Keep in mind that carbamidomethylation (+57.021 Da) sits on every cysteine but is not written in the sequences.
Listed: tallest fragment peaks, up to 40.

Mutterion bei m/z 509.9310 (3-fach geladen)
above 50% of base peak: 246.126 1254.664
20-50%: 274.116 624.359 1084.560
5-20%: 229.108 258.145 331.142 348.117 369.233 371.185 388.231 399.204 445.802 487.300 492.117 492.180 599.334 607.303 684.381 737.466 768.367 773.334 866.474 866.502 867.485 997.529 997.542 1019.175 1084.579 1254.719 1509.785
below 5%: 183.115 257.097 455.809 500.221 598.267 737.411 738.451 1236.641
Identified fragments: {"y3": 388.231, "y4": 487.300, "y5": 624.359, "y8": 997.529, "y9": 1084.560, "y11": 1254.664, "y12++": 684.381, "b3": 331.142, "b7-H2O": 773.334, "a2": 246.126, "internal-GIS": 258.145}
Candidate sequences:
* CLGISMELHVVNR	very strong, 99%
Mods: only the fixed ones
Molecular formula: C64H110N20O19S2
Monoisotopic mass: 1526.7698 Da
Bonds covered: 8 of 12
Source protein: Xaa-Pro dipeptidase (D915_003212, A0A4E0RIJ6)
Position in protein: 19-31
Species: Fasciola hepatica
Order not fixed by the main ion series: M6-L8, V11-R13

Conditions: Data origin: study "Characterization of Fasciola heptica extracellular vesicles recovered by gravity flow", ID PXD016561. Source organism: Fasciola hepatica. The sample: material: extracellular vesicles from excretory-secretory products; time: adult stage, 5 h culture; extract: gravity flow dialysis isolation. The peptides result from digestion with trypsin.